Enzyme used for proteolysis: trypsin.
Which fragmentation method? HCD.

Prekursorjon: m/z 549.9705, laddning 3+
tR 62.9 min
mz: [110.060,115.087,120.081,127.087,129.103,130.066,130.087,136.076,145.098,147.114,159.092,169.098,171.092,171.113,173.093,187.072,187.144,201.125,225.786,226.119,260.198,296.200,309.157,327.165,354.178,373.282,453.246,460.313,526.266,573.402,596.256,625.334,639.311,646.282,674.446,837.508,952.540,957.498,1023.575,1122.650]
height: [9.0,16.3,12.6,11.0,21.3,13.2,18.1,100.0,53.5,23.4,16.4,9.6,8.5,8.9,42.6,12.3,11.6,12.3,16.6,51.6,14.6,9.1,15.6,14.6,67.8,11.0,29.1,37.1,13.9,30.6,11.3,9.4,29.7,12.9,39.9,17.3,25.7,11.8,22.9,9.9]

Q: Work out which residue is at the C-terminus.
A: Lysine, i.e. K.

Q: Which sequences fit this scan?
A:
  ATPQQVADYTLSLLK, 99%

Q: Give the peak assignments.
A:
m/z 129.103: y1-H2O
m/z 130.087: y1-NH3
m/z 136.076: imm(Y)
m/z 145.098: a2
m/z 147.114: y1
m/z 171.113: internal VA
m/z 173.093: b2
m/z 187.072: internal AD
m/z 187.144: y3^2+
m/z 201.125: internal LS
m/z 226.119: internal PQ
m/z 260.198: y2
m/z 309.157: internal TPQ-H2O
m/z 327.165: internal TPQ
m/z 354.178: internal PQQ
m/z 373.282: y3
m/z 453.246: internal PQQV
m/z 460.313: y4
m/z 526.266: b5
m/z 573.402: y5
m/z 625.334: b6
m/z 639.311: internal PQQVAD
m/z 674.446: y6
m/z 837.508: y7
m/z 952.540: y8
m/z 1023.575: y9
m/z 1122.650: y10

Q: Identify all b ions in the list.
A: b2, b5 and b6.